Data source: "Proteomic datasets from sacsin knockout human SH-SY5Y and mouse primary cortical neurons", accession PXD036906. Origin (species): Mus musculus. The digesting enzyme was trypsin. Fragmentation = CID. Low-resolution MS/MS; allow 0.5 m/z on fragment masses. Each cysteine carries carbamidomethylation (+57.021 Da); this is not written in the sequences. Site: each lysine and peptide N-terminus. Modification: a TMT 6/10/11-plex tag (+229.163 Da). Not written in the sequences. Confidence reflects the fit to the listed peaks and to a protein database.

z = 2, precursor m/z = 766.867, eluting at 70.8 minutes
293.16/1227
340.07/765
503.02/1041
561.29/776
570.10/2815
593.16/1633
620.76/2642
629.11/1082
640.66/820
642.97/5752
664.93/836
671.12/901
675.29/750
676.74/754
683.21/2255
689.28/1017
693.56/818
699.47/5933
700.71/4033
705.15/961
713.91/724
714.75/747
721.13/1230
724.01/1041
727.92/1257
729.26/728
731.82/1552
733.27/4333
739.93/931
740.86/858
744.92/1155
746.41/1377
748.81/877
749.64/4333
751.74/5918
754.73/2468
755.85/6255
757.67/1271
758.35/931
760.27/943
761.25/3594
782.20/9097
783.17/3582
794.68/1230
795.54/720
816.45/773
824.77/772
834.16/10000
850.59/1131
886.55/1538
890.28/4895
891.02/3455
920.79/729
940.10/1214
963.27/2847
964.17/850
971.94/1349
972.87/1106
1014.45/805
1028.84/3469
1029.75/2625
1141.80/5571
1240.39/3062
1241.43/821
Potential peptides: {"SLYQLENYCN": "98%"}
Modified residues: only the fixed ones
Intensity explained: 19%
Cleavages seen: 5 of 9
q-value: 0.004
Termini: one end was not made by the enzyme
Assignments:
570.10 y4+
593.16 b3+
721.13 b4+
757.67 prec-H2O++
816.45 b5-H2O+
834.16 b5+
940.10 y7+
963.27 b6+
964.17 b6+ isotope
1240.39 b8+
1241.43 b8+ isotope